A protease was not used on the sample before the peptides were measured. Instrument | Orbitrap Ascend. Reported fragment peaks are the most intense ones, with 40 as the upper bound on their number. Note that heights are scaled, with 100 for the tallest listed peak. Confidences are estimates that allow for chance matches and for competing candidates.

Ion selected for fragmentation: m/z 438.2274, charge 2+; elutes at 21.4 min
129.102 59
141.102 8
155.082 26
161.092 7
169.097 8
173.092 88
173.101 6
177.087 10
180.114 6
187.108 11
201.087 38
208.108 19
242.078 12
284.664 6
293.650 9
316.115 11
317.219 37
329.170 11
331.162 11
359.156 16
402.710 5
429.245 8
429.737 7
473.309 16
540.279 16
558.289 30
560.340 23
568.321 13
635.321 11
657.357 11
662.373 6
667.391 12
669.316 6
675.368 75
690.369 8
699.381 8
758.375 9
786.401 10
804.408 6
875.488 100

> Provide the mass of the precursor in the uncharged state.
874.440 Da, from (m/z − 1.00728) × 2.

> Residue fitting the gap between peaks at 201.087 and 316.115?
Observed 115.028, residue mass 115.027, matched to aspartate (D).

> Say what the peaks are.
* 317.219 = y3+
* 473.309 = y5+
* 560.340 = y6+
* 675.368 = y7+
* 804.408 = y8+
* 402.710 = y8++
* 201.087 = b2+
* 316.115 = b3+
* 758.375 = b8+
* 657.357 = y7-H2O+
* 786.401 = y8-H2O+
* 669.316 = b7-H2O+
* 173.092 = a2+
* 359.156 = int(DSGV)

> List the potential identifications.
AEDSGVKAV (99%)